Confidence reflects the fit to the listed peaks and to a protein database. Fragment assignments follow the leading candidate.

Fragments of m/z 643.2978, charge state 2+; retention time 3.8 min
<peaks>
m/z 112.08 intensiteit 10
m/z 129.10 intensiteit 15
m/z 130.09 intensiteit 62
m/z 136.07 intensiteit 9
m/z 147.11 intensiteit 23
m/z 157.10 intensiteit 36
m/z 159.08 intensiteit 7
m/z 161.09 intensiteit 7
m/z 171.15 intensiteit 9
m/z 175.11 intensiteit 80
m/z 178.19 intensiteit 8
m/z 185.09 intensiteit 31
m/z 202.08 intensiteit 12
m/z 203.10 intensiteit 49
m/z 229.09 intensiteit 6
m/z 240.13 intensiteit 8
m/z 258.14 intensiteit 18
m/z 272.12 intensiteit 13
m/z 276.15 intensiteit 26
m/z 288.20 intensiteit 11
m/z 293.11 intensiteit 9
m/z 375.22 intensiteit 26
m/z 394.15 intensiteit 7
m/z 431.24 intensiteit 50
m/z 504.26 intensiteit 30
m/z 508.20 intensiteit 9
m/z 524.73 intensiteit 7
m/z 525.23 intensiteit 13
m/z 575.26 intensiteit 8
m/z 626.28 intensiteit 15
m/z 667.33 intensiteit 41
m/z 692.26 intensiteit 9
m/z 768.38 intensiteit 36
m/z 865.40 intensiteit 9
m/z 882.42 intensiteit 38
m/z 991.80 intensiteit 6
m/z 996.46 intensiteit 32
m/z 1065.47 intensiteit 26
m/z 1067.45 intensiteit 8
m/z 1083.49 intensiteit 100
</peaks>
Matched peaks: {"y1-H2O": 129.10, "y1-NH3": 130.09, "immonium Y": 136.07, "y1": 147.11, "a2": 175.11, "b2-H2O": 185.09, "SN internal": 202.08, "b2": 203.10, "NN internal": 229.09, "y2-H2O": 258.14, "b3-H2O": 272.12, "y2": 276.15, "YE internal": 293.11, "y3": 375.22, "y4": 504.26, "NTYE internal": 508.20, "y5": 667.33, "y6": 768.38, "y7-NH3": 865.40, "y7": 882.42, "y8": 996.46, "y9-H2O": 1065.47, "y9": 1083.49}
Candidate sequences:
#1 TTSNNTYEVEK, high, 99%
Modifications: none
Elemental formula: C53H84N14O23
Monoisotopic mass: 1284.5834 Da
Error: -1.8 ppm
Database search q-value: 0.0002
Measured neutral mass: 1284.581 Da

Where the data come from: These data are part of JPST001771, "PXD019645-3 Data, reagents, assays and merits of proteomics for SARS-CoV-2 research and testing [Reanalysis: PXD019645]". The sample: material: cells. Cleavage enzyme: trypsin. Run on Orbitrap Fusion Lumos.